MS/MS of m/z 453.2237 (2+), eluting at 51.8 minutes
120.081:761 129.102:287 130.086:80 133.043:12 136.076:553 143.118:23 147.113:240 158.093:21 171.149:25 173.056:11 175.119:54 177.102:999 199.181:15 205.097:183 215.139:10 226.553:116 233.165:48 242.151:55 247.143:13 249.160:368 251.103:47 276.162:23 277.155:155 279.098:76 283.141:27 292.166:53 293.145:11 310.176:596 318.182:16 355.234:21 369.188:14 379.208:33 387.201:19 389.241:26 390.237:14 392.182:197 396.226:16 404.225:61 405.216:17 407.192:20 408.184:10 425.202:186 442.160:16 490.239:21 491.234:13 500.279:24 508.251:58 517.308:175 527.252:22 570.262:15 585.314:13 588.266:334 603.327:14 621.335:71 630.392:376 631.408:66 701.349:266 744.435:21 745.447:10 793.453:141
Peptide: GFIYDYK
Conf.: almost certain
Alternatives: none
Modified residues: none; Chemical formula: C45H60N8O12; Precursor error: -0.2 ppm; Explained intensity: 68%; Protein match: Maltose-binding periplasmic protein (Ferpe_0984, H9UC51); Position in protein: 165-171; Organism: Fervidobacterium pennivorans
Interpreted peaks:
- 120.081: immonium F
- 129.102: y1-H2O+
- 130.086: y1-NH3+
- 136.076: immonium Y
- 147.113: y1+
- 177.102: a2+
- 205.097: b2+
- 251.103: YD-CO internal
- 279.098: YD internal
- 292.166: y2-H2O+
- 310.176: y2+
- 318.182: b3+
- 392.182: IYD internal
- 407.192: y3-H2O+
- 425.202: y3+
- 442.160: YDY internal
- 588.266: y4+
- 701.349: y5+
Probable co-eluting peptide: LYILQTR, charge 2, m/z 453.77; its peaks: y1+ 175.119, b2+ 277.155, b3+ 390.237, y3+ 404.225, y4+ 517.308, y5+ 630.392, y6+ 793.453

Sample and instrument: The sample was obtained from Fervidobacterium pennivorans DSM 9078. Sample details: strain: DSM 9078; genome: CP003260. Proteins were cut into peptides with trypsin. The spectra were recorded on Orbitrap Exploris 480.